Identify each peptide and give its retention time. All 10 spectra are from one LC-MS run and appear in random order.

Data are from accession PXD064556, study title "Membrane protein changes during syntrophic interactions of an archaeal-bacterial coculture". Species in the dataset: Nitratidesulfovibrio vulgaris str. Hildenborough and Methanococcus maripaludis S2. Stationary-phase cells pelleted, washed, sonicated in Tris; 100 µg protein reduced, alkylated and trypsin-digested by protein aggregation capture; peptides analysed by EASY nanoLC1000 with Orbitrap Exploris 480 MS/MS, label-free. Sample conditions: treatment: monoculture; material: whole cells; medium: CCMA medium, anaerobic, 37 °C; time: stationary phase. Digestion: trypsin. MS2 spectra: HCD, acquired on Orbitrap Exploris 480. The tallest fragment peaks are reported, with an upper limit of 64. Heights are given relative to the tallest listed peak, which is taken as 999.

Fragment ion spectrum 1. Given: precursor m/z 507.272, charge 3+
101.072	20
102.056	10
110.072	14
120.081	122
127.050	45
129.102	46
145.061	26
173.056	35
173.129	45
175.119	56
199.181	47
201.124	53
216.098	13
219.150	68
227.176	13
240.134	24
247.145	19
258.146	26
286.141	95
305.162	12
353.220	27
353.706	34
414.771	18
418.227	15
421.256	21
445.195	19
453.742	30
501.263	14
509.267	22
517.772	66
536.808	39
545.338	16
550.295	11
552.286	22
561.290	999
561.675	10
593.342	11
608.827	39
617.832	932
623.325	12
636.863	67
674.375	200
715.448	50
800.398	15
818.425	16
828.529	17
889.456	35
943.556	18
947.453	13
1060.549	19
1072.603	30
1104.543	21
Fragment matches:
y1+	175.119
y3+	421.256
y4+	550.295
y5++	353.706
y6++	418.227
y7++	453.742
y8++	517.772
y9++	561.290
y10++	617.832
y11++	674.375
b2+	173.056
b3+	286.141
y2-NH3+	305.162
y6-NH3+	818.425
y7-NH3+	889.456
y8-NH3++	509.267
y9-NH3+	1104.543
y9-H2O++	552.286
y10-H2O++	608.827
a2+	145.061
a3+	258.146
p-H2O+++	501.263
IS-CO internal	173.129
II-CO internal	199.181
IS internal	201.124
SQ internal	216.098
VF-CO internal	219.150
II internal	227.176
VF internal	247.145
Q immonium	101.072
E immonium	102.056
F immonium	120.081
Leading candidate: GDIISQAEREVFR, probability 99%
Retention time: 33.3 min

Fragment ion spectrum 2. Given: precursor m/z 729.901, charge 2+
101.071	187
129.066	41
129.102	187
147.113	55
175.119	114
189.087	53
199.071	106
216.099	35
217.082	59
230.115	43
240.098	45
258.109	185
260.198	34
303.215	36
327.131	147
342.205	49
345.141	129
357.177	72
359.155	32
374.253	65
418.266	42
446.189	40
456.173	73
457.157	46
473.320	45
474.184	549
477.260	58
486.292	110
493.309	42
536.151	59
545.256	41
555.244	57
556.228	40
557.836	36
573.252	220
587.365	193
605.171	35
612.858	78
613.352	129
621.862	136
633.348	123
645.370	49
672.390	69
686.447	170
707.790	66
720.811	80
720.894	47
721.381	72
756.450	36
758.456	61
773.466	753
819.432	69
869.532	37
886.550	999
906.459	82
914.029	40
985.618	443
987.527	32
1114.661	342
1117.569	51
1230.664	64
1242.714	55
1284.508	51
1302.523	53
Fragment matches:
y1+	147.113
y2+	303.215
y3+	374.253
y4+	473.320
y5+	587.365
y7+	773.466
y8+	886.550
y9+	985.618
y9++	493.309
y10+	1114.661
y10++	557.836
y11+	1242.714
y11++	621.862
y12++	672.390
b2+	217.082
b3+	345.141
b4+	474.184
b5+	573.252
y1-H2O+	129.102
y11-H2O++	612.858
y11-NH3++	613.352
b2-H2O+	199.071
b3-H2O+	327.131
b4-H2O+	456.173
b4-NH3+	457.157
b5-H2O+	555.244
b5-NH3+	556.228
a2+	189.087
a4+	446.189
a5+	545.256
p-H2O++	720.894
p-NH3++	721.381
TQ internal	230.115
QE-H2O internal	240.098
QE internal	258.109
EVL internal	342.205
QEV internal	357.177
TQE internal	359.155
Q immonium	101.071
Leading candidate: DTQEVLSVNVARK, probability 99%
Retention time: 18.6 min

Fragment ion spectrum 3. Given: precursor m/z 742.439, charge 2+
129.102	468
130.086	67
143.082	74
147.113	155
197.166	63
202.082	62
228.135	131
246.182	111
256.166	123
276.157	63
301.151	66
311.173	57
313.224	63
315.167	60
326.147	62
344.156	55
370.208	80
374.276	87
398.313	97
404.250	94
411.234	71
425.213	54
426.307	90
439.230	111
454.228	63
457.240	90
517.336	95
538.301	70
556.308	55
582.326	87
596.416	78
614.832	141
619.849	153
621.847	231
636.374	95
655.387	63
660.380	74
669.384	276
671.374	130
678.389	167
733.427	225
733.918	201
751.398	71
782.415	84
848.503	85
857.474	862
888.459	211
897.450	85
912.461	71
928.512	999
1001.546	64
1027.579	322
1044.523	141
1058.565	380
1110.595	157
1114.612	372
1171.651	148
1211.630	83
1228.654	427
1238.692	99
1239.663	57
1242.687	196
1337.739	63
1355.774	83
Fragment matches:
y1+	147.113
y2+	246.182
y3+	374.276
y5+	636.374
y6+	751.398
y7+	888.459
y8+	1001.546
y9+	1058.565
y10+	1171.651
y11+	1242.687
y11++	621.847
y12+	1355.774
y12++	678.389
b3+	313.224
b4+	426.307
b6+	596.416
b8+	848.503
b10+	1110.595
b11+	1238.692
b11++	619.849
b12++	669.384
y1-H2O+	129.102
y1-NH3+	130.086
b12-H2O++	660.380
a4+	398.313
p-H2O++	733.427
p-NH3++	733.918
Leading candidate: KLAIGIHDFDKVK, probability 99%
Retention time: 20.7 min

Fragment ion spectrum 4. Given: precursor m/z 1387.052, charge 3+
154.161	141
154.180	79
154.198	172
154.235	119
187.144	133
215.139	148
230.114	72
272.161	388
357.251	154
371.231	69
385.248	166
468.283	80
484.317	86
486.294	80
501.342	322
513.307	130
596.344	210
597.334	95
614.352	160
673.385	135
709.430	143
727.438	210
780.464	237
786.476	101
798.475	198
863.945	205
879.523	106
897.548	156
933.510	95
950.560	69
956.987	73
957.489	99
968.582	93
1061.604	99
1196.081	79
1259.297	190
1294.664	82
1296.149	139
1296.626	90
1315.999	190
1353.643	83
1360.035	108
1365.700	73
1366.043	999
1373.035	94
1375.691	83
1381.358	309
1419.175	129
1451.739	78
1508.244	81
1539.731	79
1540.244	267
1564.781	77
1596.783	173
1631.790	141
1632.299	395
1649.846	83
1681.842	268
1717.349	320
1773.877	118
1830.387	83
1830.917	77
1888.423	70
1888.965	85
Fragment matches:
y3++	187.144
y4+	501.342
y6+	673.385
y7+	786.476
y8+	933.510
y9+	1061.604
y14++	863.945
y16++	956.987
y26++	1539.731
y28++	1631.790
b2+	215.139
b3+	272.161
b4+	385.248
b5+	486.294
b6+	614.352
b7+	727.438
b8+	798.475
b9+	897.548
b10+	968.582
y4-NH3+	484.317
b5-H2O+	468.283
b6-H2O+	596.344
b6-NH3+	597.334
b7-H2O+	709.430
b8-H2O+	780.464
b9-H2O+	879.523
b10-H2O+	950.560
a4+	357.251
p-NH3+++	1381.358
TQ internal	230.114
y16++ isotope	957.489
y26++ isotope	1540.244
y28++ isotope	1632.299
Leading candidate: TLGITQLAVAINKMDTVNFSEADYNEMKKM[+15.9949]LGDQLLK, probability 99%
Retention time: 45.9 min

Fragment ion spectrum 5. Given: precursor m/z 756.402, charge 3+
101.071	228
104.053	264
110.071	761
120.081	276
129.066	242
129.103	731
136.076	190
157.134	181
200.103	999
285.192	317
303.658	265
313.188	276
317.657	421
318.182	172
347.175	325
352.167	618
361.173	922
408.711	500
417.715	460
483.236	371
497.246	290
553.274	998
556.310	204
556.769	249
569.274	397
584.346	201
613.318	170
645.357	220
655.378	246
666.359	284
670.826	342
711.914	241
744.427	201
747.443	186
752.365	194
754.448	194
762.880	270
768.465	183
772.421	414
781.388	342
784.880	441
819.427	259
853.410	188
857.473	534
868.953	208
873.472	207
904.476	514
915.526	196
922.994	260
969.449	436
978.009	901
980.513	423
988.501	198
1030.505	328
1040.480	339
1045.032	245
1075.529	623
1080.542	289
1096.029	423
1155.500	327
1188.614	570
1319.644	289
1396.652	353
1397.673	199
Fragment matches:
y5+	553.274
y6+	666.359
y7+	781.388
y9+	969.449
y10+	1040.480
y11+	1155.500
y14+	1396.652
y15++	762.880
y16++	819.427
y17++	868.953
y18++	904.476
y19++	978.009
b2+	129.066
b3+	200.103
b4+	313.188
y1-H2O+	129.103
a2+	101.071
a4+	285.192
FAV internal	318.182
M immonium	104.053
H immonium	110.071
F immonium	120.081
Leading candidate: GAAIFAVLKGALDAGMDIPHGDK, probability 99%
Probable co-eluting peptide: REPGGHSIMFLDIDHMISDEVLDEIR/4 at m/z 756.87, with b5+ 497.246, y5+ 645.357, y6+ 744.427, y7+ 873.472, y8+ 988.501, y9+ 1075.529, y10+ 1188.614
Retention time: 45.4 min

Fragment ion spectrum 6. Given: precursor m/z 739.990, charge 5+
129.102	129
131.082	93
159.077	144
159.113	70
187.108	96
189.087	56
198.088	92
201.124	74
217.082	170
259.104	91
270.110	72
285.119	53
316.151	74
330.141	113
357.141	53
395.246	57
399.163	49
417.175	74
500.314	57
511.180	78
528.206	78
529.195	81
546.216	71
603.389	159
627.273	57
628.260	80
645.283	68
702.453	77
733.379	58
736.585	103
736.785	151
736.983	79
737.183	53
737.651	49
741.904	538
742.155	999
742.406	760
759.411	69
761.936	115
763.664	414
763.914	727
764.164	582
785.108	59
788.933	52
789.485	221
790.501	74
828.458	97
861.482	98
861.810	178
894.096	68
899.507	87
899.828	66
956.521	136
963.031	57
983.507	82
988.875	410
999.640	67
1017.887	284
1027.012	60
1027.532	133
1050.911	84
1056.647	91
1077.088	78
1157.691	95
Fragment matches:
y5+	603.389
y6+	702.453
y7+	789.485
y7++	395.246
y9++	500.314
y10+	1056.647
y11+	1157.691
y14++	761.936
y18++	963.031
y20++	1077.088
y23+++	828.458
y24+++	861.482
y27+++	956.521
y28+++	988.875
y29+++	1017.887
y30+++	1050.911
b2+	159.077
b4+	330.141
b5+	417.175
b6+	546.216
b7+	645.283
y1-H2O+	129.102
b3-H2O+	198.088
b5-H2O+	399.163
b6-H2O+	528.206
b6-NH3+	529.195
b7-H2O+	627.273
b7-NH3+	628.260
a2+	131.082
p-NH3^5	736.585
SGN internal	259.104
PGD internal	270.110
SEV internal	316.151
SPGD internal	357.141
p-NH3^5 isotope	736.785
p-NH3^5 2nd isotope	736.983
p-NH3^5 3rd isotope	737.183
y24+++ isotope	861.810
Leading candidate: ASGNSEVSPGDIVMAKVETAMVHDITGPLSVNTLKK, probability 99%
Retention time: 44.5 min

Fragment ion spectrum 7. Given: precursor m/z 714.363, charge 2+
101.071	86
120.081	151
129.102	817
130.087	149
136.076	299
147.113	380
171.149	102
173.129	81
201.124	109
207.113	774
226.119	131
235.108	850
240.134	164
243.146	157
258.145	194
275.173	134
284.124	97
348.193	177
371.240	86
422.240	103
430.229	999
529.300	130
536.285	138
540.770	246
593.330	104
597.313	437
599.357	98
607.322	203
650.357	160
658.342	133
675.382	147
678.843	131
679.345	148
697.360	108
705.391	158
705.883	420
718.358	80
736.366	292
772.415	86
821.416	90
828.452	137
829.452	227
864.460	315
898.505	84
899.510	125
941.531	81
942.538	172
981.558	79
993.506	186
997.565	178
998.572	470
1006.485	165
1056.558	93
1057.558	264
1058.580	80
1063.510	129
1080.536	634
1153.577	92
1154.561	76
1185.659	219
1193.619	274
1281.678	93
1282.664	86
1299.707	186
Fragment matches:
y1+	147.113
y2+	275.173
y3+	422.240
y4+	536.285
y5+	607.322
y6+	736.366
y7+	864.460
y8+	993.506
y9+	1080.536
y9++	540.770
y10+	1193.619
y10++	597.313
y11++	678.843
b2+	235.108
b3+	348.193
b7+	821.416
b9+	1006.485
y1-H2O+	129.102
y1-NH3+	130.087
y2-NH3+	258.145
y6-H2O+	718.358
y9-NH3+	1063.510
a2+	207.113
LS-CO internal	173.129
LS internal	201.124
Q immonium	101.071
F immonium	120.081
Y immonium	136.076
y11++ isotope	679.345
Leading candidate: AYLSEKEANFQK, probability 99%
Probable co-eluting peptide: KNKDLGIEVPGEK/2 at m/z 713.90, with b2+ 243.146, b3+ 371.240, y4+ 430.229, y5+ 529.300, b5+ 599.357, y6+ 658.342, y8+ 828.452, b8+ 898.505, y9+ 941.531, b9+ 997.565, y10+ 1056.558
Retention time: 15.7 min

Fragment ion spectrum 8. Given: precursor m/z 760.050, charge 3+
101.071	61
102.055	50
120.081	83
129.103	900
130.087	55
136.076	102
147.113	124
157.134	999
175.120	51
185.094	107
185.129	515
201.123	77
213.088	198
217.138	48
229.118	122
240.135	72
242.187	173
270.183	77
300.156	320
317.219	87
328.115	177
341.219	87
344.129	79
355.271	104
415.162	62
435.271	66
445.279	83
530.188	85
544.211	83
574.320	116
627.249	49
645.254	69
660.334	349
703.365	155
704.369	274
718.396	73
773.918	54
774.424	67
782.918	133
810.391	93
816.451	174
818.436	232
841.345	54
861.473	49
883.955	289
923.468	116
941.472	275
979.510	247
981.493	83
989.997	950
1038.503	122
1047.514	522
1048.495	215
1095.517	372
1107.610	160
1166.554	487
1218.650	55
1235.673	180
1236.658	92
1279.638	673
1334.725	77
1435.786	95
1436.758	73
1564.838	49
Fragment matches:
y1+	147.113
y3+	317.219
y4+	445.279
y5+	574.320
y6+	703.365
y7+	816.451
y8+	979.510
y9+	1107.610
y10+	1235.673
y11+	1334.725
y12+	1435.786
y12++	718.396
y13+	1564.838
y13++	782.918
y14++	818.436
y15++	883.955
y16++	941.472
y17++	989.997
y17+++	660.334
y18++	1047.514
b2+	185.129
b3+	300.156
y1-H2O+	129.103
y1-NH3+	130.087
y10-NH3+	1218.650
y13-H2O++	773.918
y17-NH3++	981.493
y18-H2O++	1038.503
a2+	157.134
DP-CO internal	185.094
TV internal	201.123
DP internal	213.088
LD internal	229.118
DPD internal	328.115
PDM internal	344.129
PDMAE internal	544.211
PDMAET internal	645.254
Q immonium	101.071
E immonium	102.055
Y immonium	136.076
y13-H2O++ isotope	774.424
Leading candidate: ALDPDMAETVQKYLEEQGIK, probability 99%
Probable co-eluting peptide: LKLAGDLMEDLFR/2 at m/z 760.92, with y1+ 175.120, b2+ 242.187, b3+ 355.271, y3+ 435.271, y7+ 923.468, y9+ 1095.517, y10+ 1166.554, y11+ 1279.638
Retention time: 41.8 min

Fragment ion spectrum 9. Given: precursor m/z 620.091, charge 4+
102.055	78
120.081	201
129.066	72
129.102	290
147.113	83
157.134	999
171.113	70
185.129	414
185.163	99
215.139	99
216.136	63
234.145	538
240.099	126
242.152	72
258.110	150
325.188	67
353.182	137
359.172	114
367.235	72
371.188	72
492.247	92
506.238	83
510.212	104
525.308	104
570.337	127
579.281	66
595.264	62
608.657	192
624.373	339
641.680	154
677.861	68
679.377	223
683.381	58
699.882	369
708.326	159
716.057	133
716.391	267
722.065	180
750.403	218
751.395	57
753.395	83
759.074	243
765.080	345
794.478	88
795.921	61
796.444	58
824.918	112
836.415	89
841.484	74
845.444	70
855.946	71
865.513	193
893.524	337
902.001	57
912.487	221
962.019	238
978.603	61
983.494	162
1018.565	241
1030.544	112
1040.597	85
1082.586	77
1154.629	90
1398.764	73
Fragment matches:
y1+	147.113
y2+	234.145
y5+	579.281
y6+	708.326
y7+	836.415
y8+	983.494
y8++	492.247
y14++	855.946
y15++	912.487
y15+++	608.657
y16++	962.019
y16+++	641.680
y17++	1018.565
y17+++	679.377
y18++	1082.586
y18+++	722.065
y19+++	765.080
b2+	185.129
y1-H2O+	129.102
y2-H2O+	216.136
a2+	157.134
LT internal	215.139
EQ-H2O internal	240.099
QL internal	242.152
EQ internal	258.110
E immonium	102.055
F immonium	120.081
Leading candidate: ALEQLVLTREELVFKEMVDSK, probability 99%
Retention time: 42.1 min

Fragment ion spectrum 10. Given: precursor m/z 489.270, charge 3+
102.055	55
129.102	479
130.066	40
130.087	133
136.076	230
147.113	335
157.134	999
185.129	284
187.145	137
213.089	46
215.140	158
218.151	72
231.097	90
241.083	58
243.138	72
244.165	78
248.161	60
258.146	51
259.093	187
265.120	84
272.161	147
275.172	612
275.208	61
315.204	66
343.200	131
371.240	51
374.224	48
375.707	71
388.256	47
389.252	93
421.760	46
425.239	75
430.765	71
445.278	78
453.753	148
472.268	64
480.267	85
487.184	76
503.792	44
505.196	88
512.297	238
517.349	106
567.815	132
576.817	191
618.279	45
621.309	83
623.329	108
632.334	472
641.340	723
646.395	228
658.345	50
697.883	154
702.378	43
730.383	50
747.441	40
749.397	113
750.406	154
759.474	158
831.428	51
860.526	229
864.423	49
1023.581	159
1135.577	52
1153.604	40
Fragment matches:
y1+	147.113
y2+	275.208
y3+	389.252
y4+	517.349
y5+	646.395
y6+	759.474
y7+	860.526
y7++	430.765
y8+	1023.581
y8++	512.297
y9++	576.817
y10++	641.340
y11++	697.883
b2+	185.129
y1-H2O+	129.102
y1-NH3+	130.087
y6-H2O++	371.240
y7-H2O++	421.760
y9-H2O++	567.815
y10-H2O++	632.334
a2+	157.134
TI-CO internal	187.145
TI internal	215.140
EE-CO internal	231.097
EE-H2O internal	241.083
EK internal	258.146
EE internal	259.093
YT internal	265.120
E immonium	102.055
Y immonium	136.076
Leading candidate: ALEEYTIEKNKK, probability 99%
Retention time: 11.7 min